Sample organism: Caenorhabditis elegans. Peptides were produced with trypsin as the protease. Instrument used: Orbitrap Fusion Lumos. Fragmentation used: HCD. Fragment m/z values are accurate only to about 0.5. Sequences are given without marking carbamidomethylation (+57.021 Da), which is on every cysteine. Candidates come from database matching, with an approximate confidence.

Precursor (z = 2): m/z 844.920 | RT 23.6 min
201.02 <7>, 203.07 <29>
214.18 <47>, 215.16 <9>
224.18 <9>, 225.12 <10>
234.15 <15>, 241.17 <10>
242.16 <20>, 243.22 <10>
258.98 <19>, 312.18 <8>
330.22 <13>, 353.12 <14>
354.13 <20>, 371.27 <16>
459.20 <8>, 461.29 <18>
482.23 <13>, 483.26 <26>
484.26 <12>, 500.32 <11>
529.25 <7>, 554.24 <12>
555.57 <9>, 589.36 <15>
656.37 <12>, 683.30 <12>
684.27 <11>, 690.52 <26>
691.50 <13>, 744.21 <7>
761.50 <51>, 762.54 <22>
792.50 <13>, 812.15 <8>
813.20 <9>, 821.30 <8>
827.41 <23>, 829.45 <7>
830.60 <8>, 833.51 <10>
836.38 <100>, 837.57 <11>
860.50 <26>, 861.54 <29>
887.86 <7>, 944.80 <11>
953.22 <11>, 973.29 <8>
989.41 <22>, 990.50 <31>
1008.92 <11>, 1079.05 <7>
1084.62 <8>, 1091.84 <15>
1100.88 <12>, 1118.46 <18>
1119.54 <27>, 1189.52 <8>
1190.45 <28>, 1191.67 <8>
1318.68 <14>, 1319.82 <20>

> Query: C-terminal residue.
Lysine [K].

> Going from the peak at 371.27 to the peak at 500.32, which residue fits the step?
The observed gap, 129.05, agrees with the residue mass of glutamate (E), 129.04.

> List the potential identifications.
QIEEAEEVATQNLSK
Confidence in the match: almost certain, 99%
Other candidates: none in contention

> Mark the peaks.
214.18 is a2; 224.18 is b2-H2O; 225.12 is b2-NH3; 234.15 is y2; 242.16 is b2; 330.22 is y3-NH3; 353.12 is b3-H2O; 354.13 is b3-NH3; 371.27 is b3; 461.29 is y4; 482.23 is b4-H2O; 483.26 is b4-NH3; 500.32 is b4; 554.24 is b5-NH3; 589.36 is y5; 683.30 is b6-NH3; 690.52 is y6; 691.50 is y6 iso1; 761.50 is y7; 762.54 is y7 iso1; 829.45 is b7; 836.38 is precursor-H2O^2; 860.50 is y8; 989.41 is y9; 1118.46 is y10; 1189.52 is y11; 1318.68 is y12